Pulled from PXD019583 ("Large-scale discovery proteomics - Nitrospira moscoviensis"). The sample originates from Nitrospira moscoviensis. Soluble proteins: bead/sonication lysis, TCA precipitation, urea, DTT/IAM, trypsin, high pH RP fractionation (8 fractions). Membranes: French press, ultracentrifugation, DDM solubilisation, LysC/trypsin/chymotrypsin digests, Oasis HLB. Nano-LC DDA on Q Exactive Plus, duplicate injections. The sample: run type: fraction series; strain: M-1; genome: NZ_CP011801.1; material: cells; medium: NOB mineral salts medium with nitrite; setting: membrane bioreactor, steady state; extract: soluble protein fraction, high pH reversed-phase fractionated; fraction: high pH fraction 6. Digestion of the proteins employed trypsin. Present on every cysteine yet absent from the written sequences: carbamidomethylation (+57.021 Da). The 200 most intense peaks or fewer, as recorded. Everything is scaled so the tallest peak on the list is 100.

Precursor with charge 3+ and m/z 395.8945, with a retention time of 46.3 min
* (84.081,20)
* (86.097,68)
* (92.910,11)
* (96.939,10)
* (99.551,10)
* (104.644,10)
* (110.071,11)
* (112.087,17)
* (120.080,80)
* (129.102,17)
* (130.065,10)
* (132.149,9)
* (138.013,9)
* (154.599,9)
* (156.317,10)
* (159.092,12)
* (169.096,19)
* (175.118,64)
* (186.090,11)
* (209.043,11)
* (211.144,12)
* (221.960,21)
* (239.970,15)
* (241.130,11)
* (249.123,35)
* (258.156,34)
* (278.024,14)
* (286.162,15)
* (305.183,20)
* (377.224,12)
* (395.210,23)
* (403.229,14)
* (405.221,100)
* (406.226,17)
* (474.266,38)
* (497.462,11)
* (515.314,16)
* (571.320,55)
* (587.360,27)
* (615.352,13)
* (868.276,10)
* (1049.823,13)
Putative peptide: TRFPLPAIDR
Probability: 99%
Other contenders: none close
Monoisotopic mass: 1184.6666 Da
Error: -4.1 ppm
Matched intensity: 63%
Bonds covered: 6 of 9
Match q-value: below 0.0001
From protein: Vitamin B12-dependent ribonucleotide reductase (nrdZ, A0A0K2GB93)
Protein positions: 329-338
Taxon: Nitrospira moscoviensis
Precursor neutral mass: 1184.662 Da
Order not fixed by the main ion series: T1-R2, P4-L5, I8-D9
Annotated peaks:
mz,ion
175.118,y1
403.229,y3
474.266,y4
571.320,y5
286.162,y5²⁺
258.156,b2
405.221,b3
615.352,b5
241.130,b2-NH3
377.224,a3
587.360,a5
169.096,int(PA)
211.144,int(PL)
86.097,imm L/I
112.087,imm R-NH3
120.080,imm F
406.226,b3+i